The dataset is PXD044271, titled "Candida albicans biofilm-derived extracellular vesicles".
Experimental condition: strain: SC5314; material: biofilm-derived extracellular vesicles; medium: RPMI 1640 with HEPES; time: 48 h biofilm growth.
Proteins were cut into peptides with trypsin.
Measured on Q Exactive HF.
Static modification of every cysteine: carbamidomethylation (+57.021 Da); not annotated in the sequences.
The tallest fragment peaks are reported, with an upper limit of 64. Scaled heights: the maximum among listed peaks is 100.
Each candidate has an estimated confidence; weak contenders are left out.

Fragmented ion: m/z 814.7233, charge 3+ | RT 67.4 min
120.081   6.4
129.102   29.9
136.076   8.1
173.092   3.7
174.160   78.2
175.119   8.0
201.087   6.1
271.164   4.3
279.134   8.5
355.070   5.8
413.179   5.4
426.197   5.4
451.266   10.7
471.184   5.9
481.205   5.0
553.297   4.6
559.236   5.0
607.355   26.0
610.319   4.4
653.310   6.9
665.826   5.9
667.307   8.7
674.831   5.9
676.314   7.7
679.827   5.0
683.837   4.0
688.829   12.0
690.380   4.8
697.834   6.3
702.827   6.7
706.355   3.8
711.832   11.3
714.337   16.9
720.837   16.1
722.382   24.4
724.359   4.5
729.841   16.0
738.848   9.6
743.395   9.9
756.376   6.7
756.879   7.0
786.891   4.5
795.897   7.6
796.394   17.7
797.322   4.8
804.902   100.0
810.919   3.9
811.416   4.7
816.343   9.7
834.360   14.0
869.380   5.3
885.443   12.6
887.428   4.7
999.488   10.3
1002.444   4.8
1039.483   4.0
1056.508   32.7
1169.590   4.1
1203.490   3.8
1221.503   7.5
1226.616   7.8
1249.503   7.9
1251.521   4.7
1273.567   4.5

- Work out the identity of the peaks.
  175.119,y1 +R
451.266,y3 +YI
607.355,y5 +GV
722.382,y6 +D
885.443,y7 +Y
999.488,y8 +N
1056.508,y9 +G
1169.590,y10 +L
1226.616,y11 +G
756.376,y14++ +PST
804.902,y15++ +P
201.087,b2 +AE
559.236,b6
834.360,b8 +FQ
1273.567,b13
1039.483,y9-NH3
795.897,y15-H2O++
796.394,y15-NH3++
426.197,b5-H2O
816.343,b8-H2O
173.092,a2
553.297,PPSTGL internal
120.081,immonium F
136.076,immonium Y
756.879,y14++ 13C

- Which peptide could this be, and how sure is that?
  1. AEGSVDFQPPSTGLGNYDGVYIR | 0.99